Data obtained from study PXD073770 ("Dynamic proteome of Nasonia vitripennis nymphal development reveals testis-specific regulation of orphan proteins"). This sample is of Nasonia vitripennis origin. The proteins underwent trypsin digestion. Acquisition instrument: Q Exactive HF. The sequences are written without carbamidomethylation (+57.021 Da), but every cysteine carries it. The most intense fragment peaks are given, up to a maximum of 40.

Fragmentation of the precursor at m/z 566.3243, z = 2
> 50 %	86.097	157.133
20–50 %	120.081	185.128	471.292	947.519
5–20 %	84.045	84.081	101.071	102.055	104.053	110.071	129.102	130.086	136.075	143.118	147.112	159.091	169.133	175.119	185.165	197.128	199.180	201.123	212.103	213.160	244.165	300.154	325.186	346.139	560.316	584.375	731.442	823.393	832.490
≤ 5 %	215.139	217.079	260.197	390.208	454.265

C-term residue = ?
It is lysine (K).

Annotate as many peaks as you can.
84.081: immonium K-17
86.097: immonium L/I
120.081: immonium F
129.102: y1-18
130.086: y1-17
147.112: y1
157.133: a2
185.128: b2
212.103: internal-PN
217.079: internal-DT
260.197: y2
300.154: b3
325.186: internal-LPN
454.265: y4-17
471.292: y4
584.375: y5
731.442: y6
832.490: y7
947.519: y8

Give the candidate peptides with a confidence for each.
AIDTFLPNLK
Posterior probability: 0.99

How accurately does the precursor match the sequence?
The computed m/z is 566.3241; the error is therefore +0.4 ppm.

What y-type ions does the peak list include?
y1, y2, y4, y5, y6, y7 and y8.